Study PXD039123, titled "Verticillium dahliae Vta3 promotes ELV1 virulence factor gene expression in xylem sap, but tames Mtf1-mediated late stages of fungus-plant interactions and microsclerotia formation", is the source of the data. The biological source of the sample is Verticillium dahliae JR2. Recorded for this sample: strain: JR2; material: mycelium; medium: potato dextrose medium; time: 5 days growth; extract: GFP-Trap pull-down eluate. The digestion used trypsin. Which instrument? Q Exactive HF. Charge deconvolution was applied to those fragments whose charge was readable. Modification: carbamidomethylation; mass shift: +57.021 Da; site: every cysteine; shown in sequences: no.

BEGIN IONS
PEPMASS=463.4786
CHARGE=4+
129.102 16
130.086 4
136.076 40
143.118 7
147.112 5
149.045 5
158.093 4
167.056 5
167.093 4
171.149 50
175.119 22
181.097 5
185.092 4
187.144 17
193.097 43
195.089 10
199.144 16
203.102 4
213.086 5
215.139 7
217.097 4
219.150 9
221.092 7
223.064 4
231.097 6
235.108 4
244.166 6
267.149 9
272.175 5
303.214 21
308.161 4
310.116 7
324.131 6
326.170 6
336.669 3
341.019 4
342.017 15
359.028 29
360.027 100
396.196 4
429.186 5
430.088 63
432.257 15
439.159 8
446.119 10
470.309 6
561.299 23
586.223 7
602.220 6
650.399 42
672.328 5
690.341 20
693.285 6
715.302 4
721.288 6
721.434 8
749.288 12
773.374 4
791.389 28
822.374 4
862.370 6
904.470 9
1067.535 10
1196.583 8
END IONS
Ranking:
1. VVFDGHEYLTEEEKR | high
Modified residues: none | Elemental formula: C82H123N21O28 | Calculated mass: 1849.8846 Da | Bond coverage: 10 of 14 | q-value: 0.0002 | Order not shown by the fragments: F3-H6
Ion assignments:
136.08  imm. Y
158.09  y1-NH3
171.15  a2
175.12  y1
199.14  b2
303.21  y2
310.12  int(DGH)
324.13  int(GHE)
336.67  y5-H2O^2
396.20  y6^2
432.26  y3
439.16  int(DGHE)
561.30  y4
672.33  y5-H2O
690.34  y5
773.37  y6-H2O
791.39  y6
904.47  y7
1067.54  y8
1196.58  y9